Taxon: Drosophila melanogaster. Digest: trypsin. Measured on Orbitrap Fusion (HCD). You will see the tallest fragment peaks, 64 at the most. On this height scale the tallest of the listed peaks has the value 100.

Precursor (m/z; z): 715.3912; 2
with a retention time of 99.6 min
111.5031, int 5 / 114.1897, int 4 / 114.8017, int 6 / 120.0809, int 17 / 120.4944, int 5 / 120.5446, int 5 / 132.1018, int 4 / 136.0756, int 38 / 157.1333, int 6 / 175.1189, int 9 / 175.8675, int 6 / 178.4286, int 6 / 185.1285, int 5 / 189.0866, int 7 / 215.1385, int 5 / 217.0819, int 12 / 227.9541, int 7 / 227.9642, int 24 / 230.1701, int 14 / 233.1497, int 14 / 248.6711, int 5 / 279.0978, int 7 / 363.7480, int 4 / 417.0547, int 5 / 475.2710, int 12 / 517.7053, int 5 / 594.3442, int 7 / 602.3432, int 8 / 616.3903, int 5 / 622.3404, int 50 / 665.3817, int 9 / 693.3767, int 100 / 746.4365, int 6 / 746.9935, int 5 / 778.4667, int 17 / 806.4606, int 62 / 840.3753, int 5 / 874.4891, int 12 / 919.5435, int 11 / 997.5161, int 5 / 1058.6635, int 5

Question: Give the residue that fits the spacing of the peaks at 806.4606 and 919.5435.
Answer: The spacing comes out at 113.0829. That corresponds to leucine or isoleucine (L/I), residue mass 113.0841.

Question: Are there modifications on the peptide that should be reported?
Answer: Yes, report a TMT 6/10/11-plex tag on the N-terminus.

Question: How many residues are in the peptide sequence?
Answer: The peptide is 11 residues long.

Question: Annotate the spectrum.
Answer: 132.1018 is y1 +L, 233.1497 is y2 +T, 475.2710 is b3 +[TMT6plex]-STG, 622.3404 is b4 +F, 693.3767 is b5 +A, 806.4606 is b6 +L, 919.5435 is b7 +I, 215.1385 is y2-H2O, 594.3442 is a4, 665.3817 is a5, 778.4667 is a6, 157.1333 is AL-CO internal, 185.1285 is AL internal, 189.0866 is DT-CO internal, 217.0819 is DT internal, 279.0978 is YD internal, 120.0809 is immonium F, 136.0756 is immonium Y, 230.1701 is tag ion

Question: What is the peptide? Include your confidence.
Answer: [TMT6plex]-STGFALIYDTL - very strong

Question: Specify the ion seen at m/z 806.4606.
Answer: For m/z 806.4606, the assignment is b6: the first 6 residues (STGFAL), charge 1+.

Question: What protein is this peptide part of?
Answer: 40S ribosomal protein S24 (RpS24, Q9W229), residues 70 to 80.